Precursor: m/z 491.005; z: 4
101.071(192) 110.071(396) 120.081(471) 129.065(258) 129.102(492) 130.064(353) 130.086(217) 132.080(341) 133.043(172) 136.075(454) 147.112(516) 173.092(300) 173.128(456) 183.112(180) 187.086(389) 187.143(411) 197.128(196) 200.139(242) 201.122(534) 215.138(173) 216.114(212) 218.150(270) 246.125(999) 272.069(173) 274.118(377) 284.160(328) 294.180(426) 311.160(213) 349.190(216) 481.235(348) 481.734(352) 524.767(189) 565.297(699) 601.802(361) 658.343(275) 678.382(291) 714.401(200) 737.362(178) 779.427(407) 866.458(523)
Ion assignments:
* 524.77 = y9++
* 601.80 = y11++ +GP
* 658.34 = y12++ +I
* 274.12 = b2+ +SW
* 779.43 = y7-H2O+
* 246.13 = a2+
* 110.07 = imm(H)
Candidate sequences: {"SWTGTIIGPHNVTVHEGR": "weak, 60%"}
Measured neutral mass: 1959.991 Da

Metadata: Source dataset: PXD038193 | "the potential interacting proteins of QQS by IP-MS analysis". In terms of species, the sample is from Arabidopsis thaliana. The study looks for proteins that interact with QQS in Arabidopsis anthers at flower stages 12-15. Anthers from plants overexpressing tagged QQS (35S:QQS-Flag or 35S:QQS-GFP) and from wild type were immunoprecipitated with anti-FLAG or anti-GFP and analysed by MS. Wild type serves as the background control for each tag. Sample conditions: material: anthers; time: flower stage 12-15; genotype: wild type; extract: anti-FLAG immunoprecipitation. Digest: trypsin. For these measurements the instrument was LTQ and fragmentation was done by HCD.